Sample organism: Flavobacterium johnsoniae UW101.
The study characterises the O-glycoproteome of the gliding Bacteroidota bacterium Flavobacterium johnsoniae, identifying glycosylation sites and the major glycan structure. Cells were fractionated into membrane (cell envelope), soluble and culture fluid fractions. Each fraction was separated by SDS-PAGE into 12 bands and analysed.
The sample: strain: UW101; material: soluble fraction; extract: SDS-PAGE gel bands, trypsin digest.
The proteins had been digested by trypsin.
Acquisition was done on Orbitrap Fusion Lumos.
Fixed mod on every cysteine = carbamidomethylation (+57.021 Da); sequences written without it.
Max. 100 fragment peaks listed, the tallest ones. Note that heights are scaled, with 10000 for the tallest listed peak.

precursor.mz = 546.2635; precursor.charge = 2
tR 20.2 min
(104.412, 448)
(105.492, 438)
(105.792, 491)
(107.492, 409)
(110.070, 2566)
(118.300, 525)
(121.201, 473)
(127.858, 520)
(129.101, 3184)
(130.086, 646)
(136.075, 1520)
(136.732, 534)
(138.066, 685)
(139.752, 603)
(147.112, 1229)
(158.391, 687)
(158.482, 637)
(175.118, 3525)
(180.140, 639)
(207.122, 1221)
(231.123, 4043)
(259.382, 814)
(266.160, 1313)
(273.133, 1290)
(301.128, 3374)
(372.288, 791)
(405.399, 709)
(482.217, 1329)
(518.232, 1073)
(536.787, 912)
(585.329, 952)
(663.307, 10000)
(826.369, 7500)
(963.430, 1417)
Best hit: KHYPEFDR
Match confidence: 0.99
Could also be: -
Formula: C50H70N14O14
Monoisotopic mass: 1090.5196 Da
Bond coverage: 4 of 7
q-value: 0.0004
Source protein: Acriflavin resistance protein (Fjoh_2940, A5FFQ9)
Residues: 1015-1022
Measured neutral mass: 1090.512 Da
Peak annotations:
175.118 → y(1)
663.307 → y(5)
826.369 → y(6)
963.430 → y(7)
482.217 → y(7)++
266.160 → b(2)
273.133 → internal-HY-CO
301.128 → internal-HY
110.070 → immonium H
136.075 → immonium Y